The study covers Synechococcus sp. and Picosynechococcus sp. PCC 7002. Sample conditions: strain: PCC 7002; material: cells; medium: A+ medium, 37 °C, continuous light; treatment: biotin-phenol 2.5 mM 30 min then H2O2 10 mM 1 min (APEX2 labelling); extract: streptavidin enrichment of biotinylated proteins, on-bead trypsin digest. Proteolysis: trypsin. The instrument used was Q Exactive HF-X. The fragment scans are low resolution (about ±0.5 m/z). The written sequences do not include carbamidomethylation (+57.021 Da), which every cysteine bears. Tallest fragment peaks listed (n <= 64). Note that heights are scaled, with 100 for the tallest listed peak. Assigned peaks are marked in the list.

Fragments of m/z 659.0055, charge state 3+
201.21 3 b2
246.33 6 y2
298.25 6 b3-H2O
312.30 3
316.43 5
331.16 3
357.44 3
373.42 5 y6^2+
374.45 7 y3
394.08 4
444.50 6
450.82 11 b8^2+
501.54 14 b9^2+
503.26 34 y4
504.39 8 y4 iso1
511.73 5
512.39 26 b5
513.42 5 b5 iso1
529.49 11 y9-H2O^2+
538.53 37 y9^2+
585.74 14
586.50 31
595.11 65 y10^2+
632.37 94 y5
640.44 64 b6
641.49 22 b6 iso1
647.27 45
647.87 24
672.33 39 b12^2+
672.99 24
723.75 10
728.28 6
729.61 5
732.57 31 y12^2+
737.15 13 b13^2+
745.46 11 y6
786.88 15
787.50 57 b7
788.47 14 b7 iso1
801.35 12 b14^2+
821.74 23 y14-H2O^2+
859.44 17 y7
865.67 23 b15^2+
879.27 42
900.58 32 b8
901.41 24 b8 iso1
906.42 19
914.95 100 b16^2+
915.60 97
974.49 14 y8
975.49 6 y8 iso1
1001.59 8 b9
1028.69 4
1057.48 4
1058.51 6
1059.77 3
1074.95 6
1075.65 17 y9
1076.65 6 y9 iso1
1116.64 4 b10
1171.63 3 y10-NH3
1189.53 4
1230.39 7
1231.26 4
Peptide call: LSDPVQFLTDNLEEQVK - confident
PTMs: none
Calculated monoisotopic mass: 1973.9946 Da
Mass error: +0.0 ppm
Share of listed intensity explained: 69%
Protein: 1-deoxy-D-xylulose-5-phosphate synthase (dxs, B1XKC5)
Protein positions: 194-210
Measured neutral mass: 1973.995 Da